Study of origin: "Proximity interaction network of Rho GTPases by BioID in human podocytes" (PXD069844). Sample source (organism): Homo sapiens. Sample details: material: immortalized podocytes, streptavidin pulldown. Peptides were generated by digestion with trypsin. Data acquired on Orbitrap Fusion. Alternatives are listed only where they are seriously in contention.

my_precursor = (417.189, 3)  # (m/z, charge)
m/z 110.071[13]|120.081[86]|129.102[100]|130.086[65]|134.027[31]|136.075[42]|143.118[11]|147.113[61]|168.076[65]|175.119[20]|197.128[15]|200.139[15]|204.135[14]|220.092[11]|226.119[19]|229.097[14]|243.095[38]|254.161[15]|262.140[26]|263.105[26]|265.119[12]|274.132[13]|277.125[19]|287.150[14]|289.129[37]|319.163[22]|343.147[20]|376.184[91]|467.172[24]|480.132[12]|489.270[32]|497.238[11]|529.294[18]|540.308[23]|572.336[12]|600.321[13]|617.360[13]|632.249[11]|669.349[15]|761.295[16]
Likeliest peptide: C(cm)K(cm)HFELGGDK (75%)
Precursor neutral mass: 1248.545 Da
Assigned peaks:
m/z 110.071[13] (Imm-H)|120.081[86] (Imm-F)|129.102[100] (y1-H2O)|130.086[65] (y1-NH3)|134.027[31] (a1)|136.075[42] (unknown)|143.118[11] (unknown)|147.113[61] (y1)|168.076[65] (unknown)|175.119[20] (unknown)|197.128[15] (unknown)|200.139[15] (unknown)|204.135[14] (unknown)|220.092[11] (unknown)|226.119[19] (unknown)|229.097[14] (unknown)|243.095[38] (b3^2)|254.161[15] (unknown)|262.140[26] (y2)|263.105[26] (unknown)|265.119[12] (unknown)|274.132[13] (unknown)|277.125[19] (unknown)|287.150[14] (unknown)|289.129[37] (unknown)|319.163[22] (y3)|343.147[20] (unknown)|376.184[91] (y4)|467.172[24] (b3-H2O)|480.132[12] (unknown)|489.270[32] (y5)|497.238[11] (unknown)|529.294[18] (unknown)|540.308[23] (unknown)|572.336[12] (unknown)|600.321[13] (unknown)|617.360[13] (unknown)|632.249[11] (b4)|669.349[15] (unknown)|761.295[16] (b5)